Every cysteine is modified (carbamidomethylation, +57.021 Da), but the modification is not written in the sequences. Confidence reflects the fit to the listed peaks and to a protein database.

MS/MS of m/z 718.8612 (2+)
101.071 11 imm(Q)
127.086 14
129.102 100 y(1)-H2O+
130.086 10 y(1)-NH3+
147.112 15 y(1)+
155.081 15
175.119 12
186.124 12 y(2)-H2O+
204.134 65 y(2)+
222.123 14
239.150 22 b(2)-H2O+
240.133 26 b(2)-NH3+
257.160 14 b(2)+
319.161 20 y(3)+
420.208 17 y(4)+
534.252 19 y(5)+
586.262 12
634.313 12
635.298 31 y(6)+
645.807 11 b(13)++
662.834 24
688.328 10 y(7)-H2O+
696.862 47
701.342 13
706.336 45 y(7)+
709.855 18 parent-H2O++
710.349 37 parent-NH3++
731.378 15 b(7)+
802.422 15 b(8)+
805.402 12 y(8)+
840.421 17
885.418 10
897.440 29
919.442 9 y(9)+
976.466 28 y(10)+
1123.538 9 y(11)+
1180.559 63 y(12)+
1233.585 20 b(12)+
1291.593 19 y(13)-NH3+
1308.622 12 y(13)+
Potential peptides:
1. KQGFGNVATNTDGK (99%)
Modified residues: none | Calculated monoisotopic mass: 1435.7056 Da | Share of listed intensity explained: 76% | Source protein: Fibrinogen beta chain (FGB, P02675) | Species: Homo sapiens | Precursor neutral mass: 1435.708 Da

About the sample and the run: Derived from Homo sapiens. Recorded for this sample: material: lung tissue; clinical group: adjacent non-malignant lung tissue; method: nanoLC-MS/MS, Q Exactive Plus, data-dependent, label-free. For these spectra the fragmentation method was HCD.